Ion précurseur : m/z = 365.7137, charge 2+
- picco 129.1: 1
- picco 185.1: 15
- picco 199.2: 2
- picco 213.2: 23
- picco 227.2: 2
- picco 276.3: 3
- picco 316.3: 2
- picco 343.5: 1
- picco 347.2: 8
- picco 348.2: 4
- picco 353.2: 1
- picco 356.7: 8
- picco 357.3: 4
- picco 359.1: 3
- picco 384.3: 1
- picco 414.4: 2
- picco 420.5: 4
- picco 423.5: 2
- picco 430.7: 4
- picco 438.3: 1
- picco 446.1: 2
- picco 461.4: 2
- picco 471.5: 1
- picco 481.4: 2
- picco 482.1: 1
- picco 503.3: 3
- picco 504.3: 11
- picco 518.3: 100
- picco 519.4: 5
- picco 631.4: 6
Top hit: VLGNATR
Certainty: confident, 98%
Could also be: nothing close
Modifications: none
Chemical formula: C30H55N11O10
Monoisotopic mass: 729.4133 Da
Mass error: -0.7 ppm
Intensity explained: 75%
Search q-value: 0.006
Measured neutral mass: 729.413 Da
Order taken from the database: G3-N4, T6-R7
Peak assignments: 276.3 y2 +TR; 347.2 y3 +A; 518.3 y5 +GN; 631.4 y6 +L; 213.2 b2 +VL; 384.3 b4 +GN; 185.1 a2; 356.7 p-18^2; 519.4 y5 iso1

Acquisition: Proteolysis: trypsin. Expect fragment mass errors of up to 0.5 m/z.